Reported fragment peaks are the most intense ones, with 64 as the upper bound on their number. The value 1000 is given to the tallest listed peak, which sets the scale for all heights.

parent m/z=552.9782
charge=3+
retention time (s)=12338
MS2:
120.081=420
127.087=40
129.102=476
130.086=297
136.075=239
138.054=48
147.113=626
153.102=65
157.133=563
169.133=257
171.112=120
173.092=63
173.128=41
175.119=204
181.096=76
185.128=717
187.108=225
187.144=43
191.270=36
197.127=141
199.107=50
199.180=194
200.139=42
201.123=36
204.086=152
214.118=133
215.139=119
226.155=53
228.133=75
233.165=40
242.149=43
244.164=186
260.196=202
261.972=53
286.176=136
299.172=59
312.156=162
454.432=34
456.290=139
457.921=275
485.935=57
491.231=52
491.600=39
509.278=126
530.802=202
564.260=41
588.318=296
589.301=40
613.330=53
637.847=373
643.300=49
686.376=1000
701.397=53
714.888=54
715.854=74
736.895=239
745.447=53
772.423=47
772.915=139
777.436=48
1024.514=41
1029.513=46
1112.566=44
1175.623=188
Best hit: LATPVDLSDRESLLK
P(correct): 0.99
Alternatives: none found
Precursor neutral mass: 1655.913 Da
Assignments: {"y1-H2O": 129.102, "y1-NH3": 130.086, "y1": 147.113, "a2": 157.133, "int. PV-CO": 169.133, "int. TP-CO": 171.112, "int. AT": 173.092, "int. LS-CO": 173.128, "int. TP-H2O": 181.096, "b2": 185.128, "y3²⁺": 187.144, "int. PV": 197.127, "int. TP": 199.107, "int. LS": 201.123, "y2": 260.196, "b3": 286.176, "int. PVD": 312.156, "y12³⁺": 457.921, "y13³⁺": 491.600, "y9²⁺": 530.802, "y10²⁺": 588.318, "y11²⁺": 637.847, "y12²⁺": 686.376, "y13²⁺": 736.895, "y14²⁺": 772.423, "y10": 1175.623}

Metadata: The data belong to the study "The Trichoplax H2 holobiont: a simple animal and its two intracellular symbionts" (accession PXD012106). This sample is of Trichoplax sp. H2 origin. The sample: material: whole animals. Protein cleavage by trypsin. Run on Q Exactive, fragmented with HCD.